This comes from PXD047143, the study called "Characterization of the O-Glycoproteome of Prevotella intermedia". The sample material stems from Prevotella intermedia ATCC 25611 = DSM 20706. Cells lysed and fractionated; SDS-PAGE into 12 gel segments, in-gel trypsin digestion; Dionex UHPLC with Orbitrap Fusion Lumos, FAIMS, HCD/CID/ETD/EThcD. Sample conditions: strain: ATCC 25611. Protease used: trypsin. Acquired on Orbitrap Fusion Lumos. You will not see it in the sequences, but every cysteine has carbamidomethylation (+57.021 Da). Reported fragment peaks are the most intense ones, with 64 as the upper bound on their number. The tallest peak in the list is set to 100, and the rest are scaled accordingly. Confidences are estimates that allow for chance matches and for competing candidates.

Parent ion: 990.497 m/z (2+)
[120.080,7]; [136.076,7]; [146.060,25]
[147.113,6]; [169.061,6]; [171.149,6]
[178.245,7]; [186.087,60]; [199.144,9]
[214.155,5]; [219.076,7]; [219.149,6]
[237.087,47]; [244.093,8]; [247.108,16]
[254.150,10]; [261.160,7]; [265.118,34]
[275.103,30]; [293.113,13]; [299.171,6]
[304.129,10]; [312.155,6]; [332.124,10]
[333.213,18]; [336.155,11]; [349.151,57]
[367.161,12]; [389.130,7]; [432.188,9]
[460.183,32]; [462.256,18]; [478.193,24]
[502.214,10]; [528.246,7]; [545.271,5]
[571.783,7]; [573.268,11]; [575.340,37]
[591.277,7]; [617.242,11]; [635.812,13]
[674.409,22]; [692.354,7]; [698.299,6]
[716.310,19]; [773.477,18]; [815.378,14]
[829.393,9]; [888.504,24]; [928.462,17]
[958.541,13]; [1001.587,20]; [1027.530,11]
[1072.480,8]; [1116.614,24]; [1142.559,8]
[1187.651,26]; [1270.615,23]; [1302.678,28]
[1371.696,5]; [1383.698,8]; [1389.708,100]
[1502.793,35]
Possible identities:
1. EYGQISDADIDVVLESVK 99%
Modifications: none | Formula: C86H138N20O33 | Share of listed intensity explained: 64% | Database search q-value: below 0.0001 | Measured neutral mass: 1978.979 Da
Annotation: imm Y (136.08), y1 (147.11), internal VV-28 (171.15), internal GQ (186.09), internal VV (199.14), a2 (265.12), b2-18 (275.10), b2 (293.11), internal GQI (299.17), b3-18 (332.12), y3 (333.21), internal YGQ (349.15), internal SDAD (389.13), b4-18 (460.18), y4 (462.26), b4 (478.19), b5-18 (573.27), y5 (575.34), b5 (591.28), y6 (674.41), y7 (773.48), y8 (888.50), y9 (1001.59), y10 (1116.61), y11 (1187.65), y12 (1302.68), y13-18 (1371.70), y13 (1389.71), y14 (1502.79)